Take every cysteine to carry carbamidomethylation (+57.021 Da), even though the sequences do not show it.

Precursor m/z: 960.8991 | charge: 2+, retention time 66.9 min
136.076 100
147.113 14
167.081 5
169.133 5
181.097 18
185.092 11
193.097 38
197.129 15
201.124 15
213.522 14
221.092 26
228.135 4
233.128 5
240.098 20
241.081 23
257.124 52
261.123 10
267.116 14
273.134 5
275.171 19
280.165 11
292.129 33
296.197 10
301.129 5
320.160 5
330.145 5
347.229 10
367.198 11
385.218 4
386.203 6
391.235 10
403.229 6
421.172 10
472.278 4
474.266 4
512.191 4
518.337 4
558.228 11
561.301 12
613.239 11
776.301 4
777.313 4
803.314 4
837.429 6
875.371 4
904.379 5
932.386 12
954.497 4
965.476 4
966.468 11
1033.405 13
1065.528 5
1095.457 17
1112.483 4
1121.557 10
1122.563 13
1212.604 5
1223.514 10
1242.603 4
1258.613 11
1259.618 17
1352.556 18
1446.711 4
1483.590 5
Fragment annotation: b2 +GY = 221.09, b3 +V = 320.16, b8 = 932.39, b9 +Y = 1095.46, b10 +Q = 1223.51, b11 +E = 1352.56, b12 +M = 1483.59, y2-H2O = 257.12, y3-NH3 = 421.17, a2 = 193.10, internal-DMQH = 512.19, internal-HYQE = 558.23, Y immonium = 136.08
Putative IDs:
1. GYVTDMQHYQEMYQQ (very strong)
PTMs: none
Precursor mass error: +0.9 ppm
Intensity explained: 39%
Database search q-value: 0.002
Protein's organism: Saccharomyces cerevisiae
Measured neutral mass: 1919.784 Da
Termini: one end was not made by the enzyme
Order taken from the database: G1-Y2, T4-H8, Y13-Q15

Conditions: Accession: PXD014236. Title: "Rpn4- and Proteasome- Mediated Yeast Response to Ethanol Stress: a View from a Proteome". Material from Saccharomyces cerevisiae was analysed. Recorded for this sample: medium: YPD. The proteins had been digested by trypsin. The peptides were measured on Q Exactive HF.